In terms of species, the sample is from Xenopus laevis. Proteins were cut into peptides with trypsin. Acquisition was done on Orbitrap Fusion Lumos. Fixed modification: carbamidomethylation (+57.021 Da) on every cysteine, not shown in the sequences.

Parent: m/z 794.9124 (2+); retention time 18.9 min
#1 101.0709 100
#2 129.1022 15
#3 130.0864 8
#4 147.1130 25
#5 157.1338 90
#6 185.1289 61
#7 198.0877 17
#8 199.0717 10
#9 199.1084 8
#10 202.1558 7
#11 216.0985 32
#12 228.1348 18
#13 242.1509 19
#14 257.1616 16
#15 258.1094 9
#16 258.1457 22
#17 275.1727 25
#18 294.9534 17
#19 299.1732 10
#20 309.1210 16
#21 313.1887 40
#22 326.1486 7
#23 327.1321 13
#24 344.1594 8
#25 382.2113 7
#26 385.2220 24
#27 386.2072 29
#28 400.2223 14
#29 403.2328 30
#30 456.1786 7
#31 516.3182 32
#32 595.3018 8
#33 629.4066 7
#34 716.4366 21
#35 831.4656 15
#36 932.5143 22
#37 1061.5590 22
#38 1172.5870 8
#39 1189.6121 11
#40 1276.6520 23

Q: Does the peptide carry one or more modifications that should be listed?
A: No.

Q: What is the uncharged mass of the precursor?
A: From (m/z − 1.00728) × 2 we get 1587.810 Da.

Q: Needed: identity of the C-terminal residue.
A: K, that is, lysine.

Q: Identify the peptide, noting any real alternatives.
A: ALQSQETDSLLQQK
Estimated confidence: 0.99

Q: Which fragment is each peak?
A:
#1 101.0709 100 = immonium Q
#2 129.1022 15 = y1-H2O+
#3 130.0864 8 = y1-NH3+
#4 147.1130 25 = y1+
#5 157.1338 90 = a2+
#6 185.1289 61 = b2+
#7 198.0877 17 = QS-H2O internal
#8 199.0717 10 = unassigned
#9 199.1084 8 = unassigned
#10 202.1558 7 = unassigned
#11 216.0985 32 = QS internal
#12 228.1348 18 = unassigned
#13 242.1509 19 = LQ internal
#14 257.1616 16 = y2-H2O+
#15 258.1094 9 = QE internal
#16 258.1457 22 = y2-NH3+
#17 275.1727 25 = y2+
#18 294.9534 17 = unassigned
#19 299.1732 10 = unassigned
#20 309.1210 16 = unassigned
#21 313.1887 40 = b3+
#22 326.1486 7 = QSQ-H2O internal
#23 327.1321 13 = unassigned
#24 344.1594 8 = QSQ internal
#25 382.2113 7 = b4-H2O+
#26 385.2220 24 = y3-H2O+
#27 386.2072 29 = y3-NH3+
#28 400.2223 14 = b4+
#29 403.2328 30 = y3+
#30 456.1786 7 = unassigned
#31 516.3182 32 = y4+
#32 595.3018 8 = y10++
#33 629.4066 7 = y5+
#34 716.4366 21 = y6+
#35 831.4656 15 = y7+
#36 932.5143 22 = y8+
#37 1061.5590 22 = y9+
#38 1172.5870 8 = y10-NH3+
#39 1189.6121 11 = y10+
#40 1276.6520 23 = y11+